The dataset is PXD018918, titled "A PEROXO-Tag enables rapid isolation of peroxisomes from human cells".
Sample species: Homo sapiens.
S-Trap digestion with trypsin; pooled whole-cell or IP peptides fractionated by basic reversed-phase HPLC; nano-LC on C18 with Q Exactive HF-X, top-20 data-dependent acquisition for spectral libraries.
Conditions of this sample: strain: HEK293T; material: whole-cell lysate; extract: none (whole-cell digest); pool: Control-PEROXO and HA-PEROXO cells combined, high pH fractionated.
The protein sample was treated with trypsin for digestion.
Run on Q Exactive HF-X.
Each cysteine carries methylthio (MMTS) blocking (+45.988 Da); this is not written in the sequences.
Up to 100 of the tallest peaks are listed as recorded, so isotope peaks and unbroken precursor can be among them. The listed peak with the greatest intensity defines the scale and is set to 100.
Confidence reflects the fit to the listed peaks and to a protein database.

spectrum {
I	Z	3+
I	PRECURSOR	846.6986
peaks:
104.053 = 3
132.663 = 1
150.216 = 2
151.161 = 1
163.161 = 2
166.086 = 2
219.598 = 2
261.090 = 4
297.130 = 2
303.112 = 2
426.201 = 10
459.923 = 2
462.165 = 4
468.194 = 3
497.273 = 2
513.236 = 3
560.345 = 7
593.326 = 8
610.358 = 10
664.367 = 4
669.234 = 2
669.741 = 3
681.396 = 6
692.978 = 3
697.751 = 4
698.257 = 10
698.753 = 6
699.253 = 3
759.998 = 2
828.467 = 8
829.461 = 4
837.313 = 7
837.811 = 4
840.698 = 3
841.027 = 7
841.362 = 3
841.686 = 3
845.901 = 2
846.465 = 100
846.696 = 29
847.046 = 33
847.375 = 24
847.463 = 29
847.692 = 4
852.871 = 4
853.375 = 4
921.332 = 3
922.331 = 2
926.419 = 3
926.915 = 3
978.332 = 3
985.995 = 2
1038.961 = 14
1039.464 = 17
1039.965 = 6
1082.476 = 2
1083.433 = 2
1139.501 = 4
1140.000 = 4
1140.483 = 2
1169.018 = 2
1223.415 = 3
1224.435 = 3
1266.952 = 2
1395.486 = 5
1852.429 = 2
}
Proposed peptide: MENSPQFPIDGCTTHMENLAEK, probability 60% or anything else, probability 40%
Fragment matches:
y15++	852.871
y18++	1038.961
y19++	1082.476
y20++	1139.501
y20+++	759.998
b2	261.090
b4	462.165
precursor-H2O+++	840.698
precursor-NH3+++	841.027
precursor+++	846.696
Imm-M	104.053
precursor-NH3+++ isotope	841.362
y15++ isotope	853.375
y18++ isotope	1039.464
y18++ 2nd isotope	1039.965
y20++ isotope	1140.000